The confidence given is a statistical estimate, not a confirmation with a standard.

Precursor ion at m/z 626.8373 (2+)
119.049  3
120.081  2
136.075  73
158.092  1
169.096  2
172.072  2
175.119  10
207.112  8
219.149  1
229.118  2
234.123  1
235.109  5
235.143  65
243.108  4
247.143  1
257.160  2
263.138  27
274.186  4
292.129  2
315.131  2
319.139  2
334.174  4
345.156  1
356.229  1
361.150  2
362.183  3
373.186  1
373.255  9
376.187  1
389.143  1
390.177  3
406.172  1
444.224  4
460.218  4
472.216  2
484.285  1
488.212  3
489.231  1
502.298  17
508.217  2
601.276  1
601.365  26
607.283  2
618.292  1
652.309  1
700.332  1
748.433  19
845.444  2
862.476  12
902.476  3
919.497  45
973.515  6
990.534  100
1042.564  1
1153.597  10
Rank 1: VYAGNFVEVVR [near certain, 99%]
Elemental formula: C58H89N15O16
Precursor error: -0.9 ppm
From protein: DnaJ homolog subfamily B member 11 (DNAJB11, Q9UBS4)
Location: 145-155
Peak annotations: 120.081 [immonium F], 136.075 [immonium Y], 158.092 [y1-NH3+], 172.072 [internal GN], 175.119 [y1+], 207.112 [internal YA-CO], 219.149 [internal FV-CO], 229.118 [internal VE], 235.109 [internal YA], 235.143 [a2+], 243.108 [internal AGN], 247.143 [internal FV], 257.160 [y2-NH3+], 263.138 [b2+], 274.186 [y2+], 292.129 [internal YAG], 319.139 [internal GNF], 334.174 [b3+], 356.229 [y3-NH3+], 373.186 [b4-H2O+], 373.255 [y3+], 376.187 [internal FVE], 390.177 [internal AGNF], 406.172 [internal YAGN], 484.285 [y4-H2O+], 488.212 [b5-NH3+], 502.298 [y4+], 601.365 [y5+], 652.309 [b6+], 748.433 [y6+], 845.444 [y7-NH3+], 862.476 [y7+], 902.476 [y8-NH3+], 919.497 [y8+], 973.515 [y9-NH3+], 990.534 [y9+], 1153.597 [y10+]

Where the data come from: Sample species: Homo sapiens. For these spectra the fragmentation method was HCD.